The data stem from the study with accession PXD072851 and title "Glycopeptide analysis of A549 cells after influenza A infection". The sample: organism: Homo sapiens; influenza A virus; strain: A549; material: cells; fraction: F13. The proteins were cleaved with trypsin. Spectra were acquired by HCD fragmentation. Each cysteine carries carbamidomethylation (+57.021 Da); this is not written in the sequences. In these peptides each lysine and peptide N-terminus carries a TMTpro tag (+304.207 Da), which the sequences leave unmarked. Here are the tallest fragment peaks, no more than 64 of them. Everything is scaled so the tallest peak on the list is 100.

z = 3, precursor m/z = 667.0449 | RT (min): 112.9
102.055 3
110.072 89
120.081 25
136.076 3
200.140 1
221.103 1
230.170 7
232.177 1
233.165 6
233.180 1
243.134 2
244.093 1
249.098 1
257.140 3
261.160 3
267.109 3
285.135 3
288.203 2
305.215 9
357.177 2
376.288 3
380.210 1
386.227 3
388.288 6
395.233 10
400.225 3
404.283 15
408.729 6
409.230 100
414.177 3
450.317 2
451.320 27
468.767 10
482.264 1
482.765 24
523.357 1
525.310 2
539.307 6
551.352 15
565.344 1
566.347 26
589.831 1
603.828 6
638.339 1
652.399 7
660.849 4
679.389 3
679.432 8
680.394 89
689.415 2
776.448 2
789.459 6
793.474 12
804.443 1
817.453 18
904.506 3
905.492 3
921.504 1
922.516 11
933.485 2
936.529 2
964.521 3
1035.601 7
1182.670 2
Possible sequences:
- VFEHFLENLDK (99%)
Mods: only the fixed ones; Elemental formula: C81[13C]14H145N17[15N]4O25; Theoretical neutral mass: 1998.1072 Da; Precursor mass error: +2.9 ppm; Intensity explained: 89%; Bond coverage: 10 of 10; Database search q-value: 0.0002; Protein match: DNA primase small subunit (PRIM1, P49642); Protein's organism: Homo sapiens
Annotation: immonium E = 102.055, immonium H = 110.072, immonium F = 120.081, FL-CO internal = 233.165, LE internal = 243.134, EN internal = 244.093, EH-H2O internal = 249.098, HF-CO internal = 257.140, FL internal = 261.160, EH internal = 267.109, HF internal = 285.135, intact tag = 305.215, LEN internal = 357.177, a1 = 376.288, b4-H2O^2 = 400.225, b1 = 404.283, b4^2 = 409.230, FEH internal = 414.177, y1 = 451.320, b5^2 = 482.765, a2 = 523.357, b6^2 = 539.307, b2 = 551.352, y2 = 566.347, b7^2 = 603.828, a3 = 652.399, b8^2 = 660.849, y3 = 679.432, b3 = 680.394, y4-NH3 = 776.448, a4 = 789.459, y4 = 793.474, b4 = 817.453, y5-H2O = 904.506, y5-NH3 = 905.492, y5 = 922.516, a5 = 936.529, b5 = 964.521, y6 = 1035.601, y7 = 1182.670